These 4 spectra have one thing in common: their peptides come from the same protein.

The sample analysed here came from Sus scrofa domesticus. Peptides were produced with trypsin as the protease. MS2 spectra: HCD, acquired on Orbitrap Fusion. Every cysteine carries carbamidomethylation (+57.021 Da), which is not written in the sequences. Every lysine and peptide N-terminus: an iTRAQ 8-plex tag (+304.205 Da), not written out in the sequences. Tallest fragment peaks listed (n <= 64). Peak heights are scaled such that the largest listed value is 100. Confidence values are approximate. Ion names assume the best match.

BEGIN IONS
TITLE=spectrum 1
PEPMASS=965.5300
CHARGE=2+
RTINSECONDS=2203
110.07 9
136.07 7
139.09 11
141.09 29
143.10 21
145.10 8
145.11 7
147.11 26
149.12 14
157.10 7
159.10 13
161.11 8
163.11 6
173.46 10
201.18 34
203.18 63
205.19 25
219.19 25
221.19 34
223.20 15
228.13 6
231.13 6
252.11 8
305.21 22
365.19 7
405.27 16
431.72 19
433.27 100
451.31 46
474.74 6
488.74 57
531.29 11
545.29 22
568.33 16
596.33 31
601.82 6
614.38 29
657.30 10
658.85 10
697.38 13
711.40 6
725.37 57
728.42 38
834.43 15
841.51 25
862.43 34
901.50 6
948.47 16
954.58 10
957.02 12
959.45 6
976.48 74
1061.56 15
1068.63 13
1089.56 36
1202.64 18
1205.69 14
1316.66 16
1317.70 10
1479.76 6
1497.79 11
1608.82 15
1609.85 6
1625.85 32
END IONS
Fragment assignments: 451.31 is y1 +K | 614.38 is y2 +Y | 728.42 is y3 +N | 841.51 is y4 +I | 954.58 is y5 +I | 1068.63 is y6 +N | 1205.69 is y7 +H | 1497.79 is y9 +YE | 433.27 is b1 +Q | 596.33 is b2 +Y | 725.37 is b3 +E | 862.43 is b4 +H | 976.48 is b5 +N | 488.74 is b5(2+) | 1089.56 is b6 +I | 545.29 is b6(2+) | 1202.64 is b7 +I | 601.82 is b7(2+) | 658.85 is b8(2+) +N | 1479.76 is b9 +Y | 711.40 is y3-17 | 1317.70 is y8-17 | 959.45 is b5-17 | 405.27 is a1 | 568.33 is a2 | 697.38 is a3 | 834.43 is a4 | 1061.56 is a6 | 957.02 is precursor-17(2+) | 228.13 is int NI | 252.11 is int HN | 365.19 is int HNI | 110.07 is immonium H | 136.07 is immonium Y | 305.21 is cleaved tag
Candidate peptides:
- QYEHNIINYK: confident, 99%

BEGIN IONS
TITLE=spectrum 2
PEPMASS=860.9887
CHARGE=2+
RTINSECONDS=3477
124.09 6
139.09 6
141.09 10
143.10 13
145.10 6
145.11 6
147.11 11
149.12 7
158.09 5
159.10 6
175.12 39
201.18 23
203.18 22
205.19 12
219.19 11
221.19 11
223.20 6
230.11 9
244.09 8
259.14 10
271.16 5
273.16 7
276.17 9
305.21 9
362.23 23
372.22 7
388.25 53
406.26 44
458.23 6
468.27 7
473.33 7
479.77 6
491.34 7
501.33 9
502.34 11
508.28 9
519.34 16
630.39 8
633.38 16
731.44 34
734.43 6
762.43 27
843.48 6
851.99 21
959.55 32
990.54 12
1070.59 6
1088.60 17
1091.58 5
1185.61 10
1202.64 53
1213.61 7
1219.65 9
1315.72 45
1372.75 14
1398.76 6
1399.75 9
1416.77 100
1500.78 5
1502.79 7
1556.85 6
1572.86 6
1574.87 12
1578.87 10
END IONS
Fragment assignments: 175.12 is y1 +R | 276.17 is y2 +T | 502.34 is y4 +IL | 630.39 is y5 +Q | 731.44 is y6 +T | 959.55 is y8 +VE | 1088.60 is y9 +E | 1202.64 is y10 +N | 1315.72 is y11 +I | 519.34 is b2 +TI | 633.38 is b3 +N | 762.43 is b4 +E | 990.54 is b6 +VE | 1091.58 is b7 +T | 1219.65 is b8 +Q | 158.09 is y1-17 | 259.14 is y2-17 | 372.22 is y3-17 | 1070.59 is y9-18 | 1185.61 is y10-17 | 501.33 is b2-18 | 734.43 is a4 | 851.99 is precursor-18(2+) | 230.11 is int TQ | 244.09 is int NE | 458.23 is int VETQ
Candidate peptides:
- TINEVETQILTR: confident, 99%

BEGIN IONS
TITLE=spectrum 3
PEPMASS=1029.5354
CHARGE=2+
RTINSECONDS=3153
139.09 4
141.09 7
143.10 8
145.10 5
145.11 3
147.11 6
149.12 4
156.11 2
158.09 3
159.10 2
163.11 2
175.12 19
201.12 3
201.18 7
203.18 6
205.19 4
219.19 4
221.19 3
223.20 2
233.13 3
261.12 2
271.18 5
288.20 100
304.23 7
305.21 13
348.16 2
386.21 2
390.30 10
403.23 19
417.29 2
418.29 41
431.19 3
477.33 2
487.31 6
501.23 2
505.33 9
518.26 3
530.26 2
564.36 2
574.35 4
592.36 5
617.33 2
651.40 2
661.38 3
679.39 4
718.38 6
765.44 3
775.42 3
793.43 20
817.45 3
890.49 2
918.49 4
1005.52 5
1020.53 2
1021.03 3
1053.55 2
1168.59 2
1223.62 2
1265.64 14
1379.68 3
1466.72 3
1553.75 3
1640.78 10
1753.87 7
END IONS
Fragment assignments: 175.12 is y1 +R | 288.20 is y2 +I | 403.23 is y3 +D | 518.26 is y4 +D | 617.33 is y5 +V | 718.38 is y6 +T | 817.45 is y7 +V | 918.49 is y8 +T | 1005.52 is y9 +S | 1168.59 is y10 +Y | 1265.64 is y11 +P | 1379.68 is y12 +N | 1466.72 is y13 +S | 1553.75 is y14 +S | 1640.78 is y15 +S | 505.33 is b2 +IS | 592.36 is b3 +S | 679.39 is b4 +S | 793.43 is b5 +N | 890.49 is b6 +P | 1053.55 is b7 +Y | 158.09 is y1-17 | 271.18 is y2-17 | 386.21 is y3-17 | 501.23 is y4-17 | 487.31 is b2-18 | 574.35 is b3-18 | 661.38 is b4-18 | 775.42 is b5-18 | 1223.62 is b9-18 | 477.33 is a2 | 564.36 is a3 | 651.40 is a4 | 765.44 is a5 | 1020.53 is precursor-18(2+) | 1021.03 is precursor-17(2+) | 201.12 is int TV | 233.13 is int PY-28 | 261.12 is int PY | 348.16 is int PYS
Candidate peptides:
- ISSSNPYSTVTVDDIR: confident, 99%

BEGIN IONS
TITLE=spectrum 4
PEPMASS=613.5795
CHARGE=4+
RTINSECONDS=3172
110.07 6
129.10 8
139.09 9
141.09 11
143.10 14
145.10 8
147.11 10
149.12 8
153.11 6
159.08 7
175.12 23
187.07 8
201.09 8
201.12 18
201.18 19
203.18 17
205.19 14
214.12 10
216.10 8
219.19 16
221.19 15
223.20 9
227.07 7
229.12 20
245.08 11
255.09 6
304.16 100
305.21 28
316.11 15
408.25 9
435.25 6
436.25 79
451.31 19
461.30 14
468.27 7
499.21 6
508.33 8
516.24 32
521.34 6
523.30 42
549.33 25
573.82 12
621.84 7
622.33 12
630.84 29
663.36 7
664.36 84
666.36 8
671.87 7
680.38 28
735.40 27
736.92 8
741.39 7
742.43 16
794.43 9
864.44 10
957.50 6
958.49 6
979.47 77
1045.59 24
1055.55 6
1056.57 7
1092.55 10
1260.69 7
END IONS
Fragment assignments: 175.12 is y1 +R | 304.16 is y2 +E | 516.24 is y4 +PD | 1045.59 is y6 +PK | 523.30 is y6(2+) | 573.82 is y7(2+) +T | 1260.69 is y8 +N | 630.84 is y8(2+) | 680.38 is y9(2+) +V | 736.92 is y10(2+) +I | 794.43 is y11(2+) +D | 436.25 is b1 +M | 549.33 is b2 +L | 664.36 is b3 +D | 735.40 is b4 +A | 864.44 is b5 +E | 979.47 is b6 +D | 1092.55 is b7 +I | 499.21 is y4-17 | 621.84 is y8-18(2+) | 622.33 is y8-17(2+) | 671.87 is y9-17(2+) | 408.25 is a1 | 521.34 is a2 | 159.08 is int DA-28 | 187.07 is int DA | 201.09 is int AE | 201.12 is int LD-28 | 214.12 is int VN | 216.10 is int NT | 227.07 is int ED-18 | 229.12 is int LD | 245.08 is int ED | 316.11 is int DAE | 742.43 is int PKPD
Candidate peptides:
- MLDAEDIVNTPKPDER: confident, 99%

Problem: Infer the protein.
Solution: Actinin alpha 2 (ACTN2, A0A8D1QD64).

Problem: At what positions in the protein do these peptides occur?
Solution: MLDAEDIVNTPKPDER (228-243), ISSSNPYSTVTVDDIR (593-608), QYEHNIINYK (680-689), TINEVETQILTR (734-745).

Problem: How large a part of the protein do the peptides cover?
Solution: Sequence coverage is 6% (54 of 933 residues).